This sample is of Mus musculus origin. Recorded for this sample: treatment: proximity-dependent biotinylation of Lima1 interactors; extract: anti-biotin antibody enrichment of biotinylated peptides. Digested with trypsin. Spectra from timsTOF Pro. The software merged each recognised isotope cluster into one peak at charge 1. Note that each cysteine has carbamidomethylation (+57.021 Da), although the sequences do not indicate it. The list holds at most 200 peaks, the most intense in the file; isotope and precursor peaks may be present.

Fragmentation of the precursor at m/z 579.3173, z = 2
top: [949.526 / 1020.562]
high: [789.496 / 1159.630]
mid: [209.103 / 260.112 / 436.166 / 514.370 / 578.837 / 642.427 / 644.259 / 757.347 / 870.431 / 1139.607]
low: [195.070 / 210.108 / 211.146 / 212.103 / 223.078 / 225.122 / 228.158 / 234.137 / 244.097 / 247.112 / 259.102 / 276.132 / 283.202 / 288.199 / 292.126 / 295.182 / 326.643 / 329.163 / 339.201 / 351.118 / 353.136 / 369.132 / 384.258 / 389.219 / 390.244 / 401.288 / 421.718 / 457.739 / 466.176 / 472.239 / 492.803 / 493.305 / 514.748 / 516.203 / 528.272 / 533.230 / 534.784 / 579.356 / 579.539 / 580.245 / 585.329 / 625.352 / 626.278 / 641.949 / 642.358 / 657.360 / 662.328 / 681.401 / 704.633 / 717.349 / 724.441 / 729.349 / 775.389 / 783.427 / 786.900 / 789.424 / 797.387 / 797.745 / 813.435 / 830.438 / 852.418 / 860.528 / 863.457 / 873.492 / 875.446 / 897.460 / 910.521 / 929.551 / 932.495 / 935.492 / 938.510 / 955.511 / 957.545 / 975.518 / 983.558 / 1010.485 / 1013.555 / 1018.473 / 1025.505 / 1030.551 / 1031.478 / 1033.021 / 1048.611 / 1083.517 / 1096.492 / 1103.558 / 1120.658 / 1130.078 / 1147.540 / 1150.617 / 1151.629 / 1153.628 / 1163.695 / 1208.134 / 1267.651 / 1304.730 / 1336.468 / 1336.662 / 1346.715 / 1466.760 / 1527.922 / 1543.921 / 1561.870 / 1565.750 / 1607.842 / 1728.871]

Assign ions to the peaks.
* 288.199 = y2
* 401.288 = y3
* 514.370 = y4
* 642.427 = y5
* 789.496 = y6
* 949.526 = y7
* 1020.562 = y8
* 209.103 = b2
* 369.132 = b3
* 516.203 = b4
* 644.259 = b5
* 757.347 = b6
* 870.431 = b7
* 384.258 = y3-NH3
* 932.495 = y7-NH3
* 351.118 = b3-H2O
* 852.418 = b7-H2O
* 729.349 = a6
* 276.132 = internal FQ
* 389.219 = internal FQI
* 436.166 = internal CFQ
* 210.108 = b2 M+1

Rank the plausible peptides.
HACFQILLR
Match confidence: 99%

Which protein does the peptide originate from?
Kinesin-like protein KIF2C (Kif2c, Q922S8), residues 467 to 475.

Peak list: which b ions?
b2, b3, b4, b5, b6 and b7.

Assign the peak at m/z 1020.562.
m/z 1020.562 is identified as y8, representing the last 8 residues (ACFQILLR), charge 1+.